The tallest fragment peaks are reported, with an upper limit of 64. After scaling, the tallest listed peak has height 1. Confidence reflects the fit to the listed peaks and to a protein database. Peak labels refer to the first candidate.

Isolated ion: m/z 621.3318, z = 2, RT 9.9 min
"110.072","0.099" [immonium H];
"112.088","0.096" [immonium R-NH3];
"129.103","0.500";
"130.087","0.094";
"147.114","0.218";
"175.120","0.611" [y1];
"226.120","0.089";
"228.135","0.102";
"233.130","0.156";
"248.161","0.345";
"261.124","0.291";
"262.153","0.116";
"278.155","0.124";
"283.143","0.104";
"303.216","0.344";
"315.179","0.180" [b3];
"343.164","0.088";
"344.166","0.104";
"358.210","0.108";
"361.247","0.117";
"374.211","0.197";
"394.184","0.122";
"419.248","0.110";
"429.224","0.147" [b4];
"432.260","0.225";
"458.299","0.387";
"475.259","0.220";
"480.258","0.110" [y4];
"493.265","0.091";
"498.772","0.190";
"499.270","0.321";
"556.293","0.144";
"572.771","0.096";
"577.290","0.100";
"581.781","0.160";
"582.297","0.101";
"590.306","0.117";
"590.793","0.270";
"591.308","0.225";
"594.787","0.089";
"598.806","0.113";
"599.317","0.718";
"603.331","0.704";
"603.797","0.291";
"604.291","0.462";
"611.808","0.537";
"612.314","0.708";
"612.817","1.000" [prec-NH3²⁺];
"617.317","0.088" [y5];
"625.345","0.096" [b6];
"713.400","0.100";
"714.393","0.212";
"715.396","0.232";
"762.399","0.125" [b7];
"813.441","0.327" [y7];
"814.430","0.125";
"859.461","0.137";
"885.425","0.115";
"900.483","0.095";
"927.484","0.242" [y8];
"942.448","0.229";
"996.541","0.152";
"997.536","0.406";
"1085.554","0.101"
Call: TGRNPVHFGTR (99%)
Calculated mass: 1240.6425 Da
Precursor error: +5.3 ppm
Cleavages seen: 5 of 10
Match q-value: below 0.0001
Protein match: biotin carboxylase (DVU_2226, Q729X1)
Position in protein: 233-243
Protein's organism: Nitratidesulfovibrio vulgaris
Observed mass: 1240.649 Da
Order not fixed by the main ion series: T1-R3, P5-V6, F8-T10

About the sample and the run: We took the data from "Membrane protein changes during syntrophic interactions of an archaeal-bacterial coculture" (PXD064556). Species listed for the study: Nitratidesulfovibrio vulgaris str. Hildenborough and Methanococcus maripaludis S2. Recorded for this sample: material: whole cells; medium: CCMA medium, anaerobic, 37 °C; time: stationary phase. enzyme=trypsin. Measured on Orbitrap Exploris 480 (HCD).